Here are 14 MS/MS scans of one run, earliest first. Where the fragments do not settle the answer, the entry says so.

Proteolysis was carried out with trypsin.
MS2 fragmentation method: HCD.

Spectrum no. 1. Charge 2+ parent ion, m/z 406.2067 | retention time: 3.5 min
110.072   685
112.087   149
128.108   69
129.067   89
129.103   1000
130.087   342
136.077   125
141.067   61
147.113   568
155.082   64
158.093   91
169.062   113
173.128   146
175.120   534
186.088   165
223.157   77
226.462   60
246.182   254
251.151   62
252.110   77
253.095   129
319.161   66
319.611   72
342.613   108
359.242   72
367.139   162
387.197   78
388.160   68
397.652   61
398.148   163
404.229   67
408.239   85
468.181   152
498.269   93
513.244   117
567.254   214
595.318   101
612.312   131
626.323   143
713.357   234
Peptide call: GQLGHGDK
Posterior probability: 70%
Matched peaks: y1-H2O at 129.103, imm(H) at 110.072, y1 at 147.113, y1-NH3 at 130.087, b2 at 186.088, internal-GHGD at 367.139, y6 at 626.323, y5 at 513.244, b2-NH3 at 169.062, a2 at 158.093, internal-GHG at 252.110, y3 at 319.161

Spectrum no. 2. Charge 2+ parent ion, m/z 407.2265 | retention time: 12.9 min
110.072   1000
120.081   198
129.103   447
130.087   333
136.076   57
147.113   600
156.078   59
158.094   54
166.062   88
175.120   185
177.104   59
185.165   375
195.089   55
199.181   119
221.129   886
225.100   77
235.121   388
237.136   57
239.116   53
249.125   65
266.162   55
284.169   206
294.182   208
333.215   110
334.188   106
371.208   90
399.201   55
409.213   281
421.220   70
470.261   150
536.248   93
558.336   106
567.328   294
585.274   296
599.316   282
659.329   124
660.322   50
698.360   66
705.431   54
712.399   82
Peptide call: TLDTVHK
Posterior probability: 75%
Matched peaks: imm(H) at 110.072, y1 at 147.113, y1-H2O at 129.103, y1-NH3 at 130.087, y5 at 599.316, y2 at 284.169, y6 at 712.399, y2-H2O at 266.162

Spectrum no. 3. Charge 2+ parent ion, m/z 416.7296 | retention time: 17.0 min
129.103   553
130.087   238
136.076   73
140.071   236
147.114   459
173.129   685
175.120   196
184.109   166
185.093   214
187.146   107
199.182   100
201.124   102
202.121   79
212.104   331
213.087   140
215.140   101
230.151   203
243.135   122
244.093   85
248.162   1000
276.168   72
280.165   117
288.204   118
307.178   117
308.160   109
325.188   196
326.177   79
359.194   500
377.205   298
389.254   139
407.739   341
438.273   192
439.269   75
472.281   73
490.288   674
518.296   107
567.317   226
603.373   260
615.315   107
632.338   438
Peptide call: no reliable match

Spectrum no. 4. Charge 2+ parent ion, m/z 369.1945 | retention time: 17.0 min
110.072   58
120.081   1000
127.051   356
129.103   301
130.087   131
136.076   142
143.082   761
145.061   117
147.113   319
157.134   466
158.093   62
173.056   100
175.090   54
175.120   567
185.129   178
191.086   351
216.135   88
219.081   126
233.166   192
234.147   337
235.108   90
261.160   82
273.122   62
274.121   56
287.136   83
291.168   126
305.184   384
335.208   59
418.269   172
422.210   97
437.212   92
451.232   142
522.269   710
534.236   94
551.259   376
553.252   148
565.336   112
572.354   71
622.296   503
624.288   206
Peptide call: GDFIASK
Posterior probability: 90%
Elemental formula: C33H52N8O11
Calculated mass: 736.3756 Da
Residues whose order the peaks leave open: G1-D2
Matched peaks: imm(F) at 120.081, y3 at 305.184, y2 at 234.147, y1 at 147.113, y1-H2O at 129.103, y4 at 418.269, y1-NH3 at 130.087, a2 at 145.061, y5 at 565.336, b2 at 173.056, y2-H2O at 216.135

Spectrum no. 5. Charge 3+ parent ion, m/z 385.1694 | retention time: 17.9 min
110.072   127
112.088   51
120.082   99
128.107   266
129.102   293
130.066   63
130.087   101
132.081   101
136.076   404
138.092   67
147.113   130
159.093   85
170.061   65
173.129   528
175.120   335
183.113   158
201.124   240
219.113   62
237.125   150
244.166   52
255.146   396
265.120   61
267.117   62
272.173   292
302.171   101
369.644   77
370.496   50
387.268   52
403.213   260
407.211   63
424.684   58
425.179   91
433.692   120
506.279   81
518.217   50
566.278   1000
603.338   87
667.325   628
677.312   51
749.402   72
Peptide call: not identified

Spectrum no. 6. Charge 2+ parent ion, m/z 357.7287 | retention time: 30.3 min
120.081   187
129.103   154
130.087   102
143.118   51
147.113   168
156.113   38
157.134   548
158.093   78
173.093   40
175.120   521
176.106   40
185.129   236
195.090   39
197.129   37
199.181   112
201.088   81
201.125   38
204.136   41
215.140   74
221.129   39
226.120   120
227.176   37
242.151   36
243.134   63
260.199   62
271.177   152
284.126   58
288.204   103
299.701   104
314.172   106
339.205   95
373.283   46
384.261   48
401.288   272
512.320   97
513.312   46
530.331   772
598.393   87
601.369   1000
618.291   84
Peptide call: none found

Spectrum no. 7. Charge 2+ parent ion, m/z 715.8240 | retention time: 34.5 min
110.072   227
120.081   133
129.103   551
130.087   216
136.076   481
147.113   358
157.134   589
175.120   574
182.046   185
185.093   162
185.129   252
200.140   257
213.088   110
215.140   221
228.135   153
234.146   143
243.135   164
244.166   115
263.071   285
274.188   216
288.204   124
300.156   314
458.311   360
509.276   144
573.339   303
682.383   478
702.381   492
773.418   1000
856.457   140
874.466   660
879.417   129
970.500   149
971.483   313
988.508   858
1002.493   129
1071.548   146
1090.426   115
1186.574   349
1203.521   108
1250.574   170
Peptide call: none found

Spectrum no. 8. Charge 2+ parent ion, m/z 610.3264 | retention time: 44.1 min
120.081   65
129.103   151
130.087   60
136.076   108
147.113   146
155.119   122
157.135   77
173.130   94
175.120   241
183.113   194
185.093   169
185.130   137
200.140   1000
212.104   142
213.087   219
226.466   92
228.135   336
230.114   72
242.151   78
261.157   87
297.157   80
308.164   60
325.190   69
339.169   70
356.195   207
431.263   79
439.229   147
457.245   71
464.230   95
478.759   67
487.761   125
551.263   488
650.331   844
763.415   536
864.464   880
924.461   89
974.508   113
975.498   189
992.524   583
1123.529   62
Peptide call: NLQTIVSSAMR
Posterior probability: 99%
Elemental formula: C50H90N16O17S
Calculated mass: 1218.6391 Da
Residues whose order the peaks leave open: N1-L2, S8-M10
Matched peaks: a2 at 200.140, y8 at 864.464, y6 at 650.331, y9 at 992.524, y7 at 763.415, y5 at 551.263, b2 at 228.135, y1 at 175.120, b3 at 356.195, y9-NH3 at 975.498, b4-H2O at 439.229, internal-QT-H2O at 212.104, y9-H2O^2 at 487.761, y9-H2O at 974.508, y4 at 464.230, internal-LQ at 242.151, internal-QT at 230.114, b4 at 457.245, b3-NH3 at 339.169

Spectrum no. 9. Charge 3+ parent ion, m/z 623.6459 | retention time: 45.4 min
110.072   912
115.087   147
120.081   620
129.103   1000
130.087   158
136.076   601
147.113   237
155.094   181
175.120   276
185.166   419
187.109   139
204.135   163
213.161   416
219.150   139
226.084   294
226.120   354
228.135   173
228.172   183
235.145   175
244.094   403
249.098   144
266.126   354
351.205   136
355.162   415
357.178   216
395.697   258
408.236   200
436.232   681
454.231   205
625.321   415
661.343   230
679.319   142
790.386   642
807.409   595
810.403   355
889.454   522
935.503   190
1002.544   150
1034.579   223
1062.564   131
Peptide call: YVDMIANPEVADTFRK
Posterior probability: 55%
Matched peaks: y1-H2O at 129.103, imm(F) at 120.081, imm(Y) at 136.076, y1 at 147.113, a2 at 235.145, y1-NH3 at 130.087, y9 at 1062.564

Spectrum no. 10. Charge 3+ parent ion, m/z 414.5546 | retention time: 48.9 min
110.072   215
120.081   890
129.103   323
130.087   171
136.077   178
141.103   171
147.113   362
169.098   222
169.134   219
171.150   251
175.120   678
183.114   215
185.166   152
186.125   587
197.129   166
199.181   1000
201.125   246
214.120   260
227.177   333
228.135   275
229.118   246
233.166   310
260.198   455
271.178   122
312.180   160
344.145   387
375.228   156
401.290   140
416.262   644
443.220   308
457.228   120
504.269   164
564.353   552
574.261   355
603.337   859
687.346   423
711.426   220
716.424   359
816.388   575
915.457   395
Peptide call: INVVELMMHR
Posterior probability: 99%
Elemental formula: C53H92N16O14S2
Calculated mass: 1240.6420 Da
Residues whose order the peaks leave open: I1-N2
Matched peaks: y1 at 175.120, y6 at 816.388, y5 at 687.346, y7 at 915.457, y4 at 574.261, y3 at 443.220, b2 at 228.135, imm(H) at 110.072, y2 at 312.180

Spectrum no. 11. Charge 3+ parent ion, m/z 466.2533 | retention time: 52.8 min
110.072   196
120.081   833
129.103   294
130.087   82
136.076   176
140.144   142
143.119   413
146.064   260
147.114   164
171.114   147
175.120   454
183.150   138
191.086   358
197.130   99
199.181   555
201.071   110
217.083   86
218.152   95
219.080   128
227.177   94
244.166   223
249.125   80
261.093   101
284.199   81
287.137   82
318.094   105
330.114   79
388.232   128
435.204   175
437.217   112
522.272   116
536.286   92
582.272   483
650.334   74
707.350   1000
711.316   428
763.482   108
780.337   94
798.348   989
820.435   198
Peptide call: ALHDVFELDLPK
Posterior probability: 70%
Matched peaks: imm(F) at 120.081, y1-H2O at 129.103, y2 at 244.166, imm(H) at 110.072, y1 at 147.114, b4 at 437.217, b5 at 536.286, y1-NH3 at 130.087

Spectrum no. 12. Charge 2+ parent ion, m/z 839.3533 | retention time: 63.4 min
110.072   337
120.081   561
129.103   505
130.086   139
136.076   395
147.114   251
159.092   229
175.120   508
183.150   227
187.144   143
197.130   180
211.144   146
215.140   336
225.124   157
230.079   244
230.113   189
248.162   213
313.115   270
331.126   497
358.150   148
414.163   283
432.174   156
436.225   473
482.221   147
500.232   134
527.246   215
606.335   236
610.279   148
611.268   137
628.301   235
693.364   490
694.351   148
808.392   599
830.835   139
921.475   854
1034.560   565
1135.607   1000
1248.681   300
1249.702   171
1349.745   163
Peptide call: no confident match

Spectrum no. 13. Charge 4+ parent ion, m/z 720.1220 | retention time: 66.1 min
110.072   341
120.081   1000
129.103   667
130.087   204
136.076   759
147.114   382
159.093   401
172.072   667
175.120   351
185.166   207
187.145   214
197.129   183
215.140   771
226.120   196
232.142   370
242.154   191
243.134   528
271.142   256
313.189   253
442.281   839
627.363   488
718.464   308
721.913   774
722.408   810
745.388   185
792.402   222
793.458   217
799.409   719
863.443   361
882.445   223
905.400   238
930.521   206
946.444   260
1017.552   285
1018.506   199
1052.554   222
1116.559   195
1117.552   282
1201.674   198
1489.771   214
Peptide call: GNVINSVGWWFKPWFYQHAQTALK
Posterior probability: 60%
Matched peaks: imm(F) at 120.081, imm(Y) at 136.076, y1-H2O at 129.103, b2 at 172.072, imm(W) at 159.093, y1 at 147.114, imm(H) at 110.072, b3 at 271.142, y12 at 1489.771, y1-NH3 at 130.087, y12^2 at 745.388

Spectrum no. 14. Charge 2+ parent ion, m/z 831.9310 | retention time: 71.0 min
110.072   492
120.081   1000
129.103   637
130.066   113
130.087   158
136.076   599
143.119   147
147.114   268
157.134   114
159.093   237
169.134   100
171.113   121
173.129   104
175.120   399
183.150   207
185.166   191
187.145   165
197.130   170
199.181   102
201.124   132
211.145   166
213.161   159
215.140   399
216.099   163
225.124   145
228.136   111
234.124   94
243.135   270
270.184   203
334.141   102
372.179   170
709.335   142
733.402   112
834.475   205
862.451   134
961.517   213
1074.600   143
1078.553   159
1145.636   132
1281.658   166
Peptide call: ESLGMAIVESPLFGGR
Posterior probability: 70%
Not ruled out: ELSGMAIVESPLFGGR, probability 10%
Two adjacent residues could be the other way round.
Matched peaks for the leading candidate: imm(F) at 120.081, y1 at 175.120, y9 at 961.517, y10 at 1074.600, y8 at 862.451, y11 at 1145.636, y7 at 733.402